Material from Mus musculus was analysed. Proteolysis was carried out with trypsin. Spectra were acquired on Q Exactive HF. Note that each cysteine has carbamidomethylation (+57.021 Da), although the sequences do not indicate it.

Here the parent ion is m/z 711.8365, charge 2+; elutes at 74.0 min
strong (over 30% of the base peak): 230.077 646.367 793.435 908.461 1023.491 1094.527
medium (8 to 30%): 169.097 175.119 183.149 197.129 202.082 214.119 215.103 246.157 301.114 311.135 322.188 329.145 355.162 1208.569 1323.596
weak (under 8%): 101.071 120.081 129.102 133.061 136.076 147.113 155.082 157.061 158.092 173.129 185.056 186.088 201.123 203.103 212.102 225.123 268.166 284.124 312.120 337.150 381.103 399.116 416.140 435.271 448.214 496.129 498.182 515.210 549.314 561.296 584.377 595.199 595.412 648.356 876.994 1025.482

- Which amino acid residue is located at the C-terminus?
  The residue is arginine (R).

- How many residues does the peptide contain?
  12 residues.

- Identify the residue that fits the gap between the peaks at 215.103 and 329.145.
  The peaks are 114.042 apart, matching asparagine (N) with residue mass 114.043.

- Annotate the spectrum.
  120.081 (imm. F) | 158.092 (y_1-17) | 175.119 (y_1) | 186.088 (int NA) | 202.082 (int N[+0.9840]N-28) | 212.102 (int PN) | 215.103 (b_2) | 230.077 (int N[+0.9840]N) | 301.114 (int N[+0.9840]NA) | 311.135 (b_3-18) | 312.120 (b_3-17) | 322.188 (y_2) | 329.145 (b_3) | 416.140 (int N[+0.9840]NAD) | 435.271 (y_3) | 498.182 (b_5-17) | 515.210 (b_5) | 549.314 (y_4) | 646.367 (y_5) | 793.435 (y_6) | 908.461 (y_7) | 1023.491 (y_8) | 1094.527 (y_9) | 1208.569 (y_10) | 1323.596 (y_11)

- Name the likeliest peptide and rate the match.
  1. VN[+0.9840]NADDFPNLFR (near certain, 98%)

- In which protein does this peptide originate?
  Acetyl-CoA carboxylase 1 (Acaca, Q5SWU9), residues 323 to 334.

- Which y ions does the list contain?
  y1, y2, y3, y4, y5, y6, y7, y8, y9, y10 and y11.

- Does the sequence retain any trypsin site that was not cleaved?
  No missed cleavages.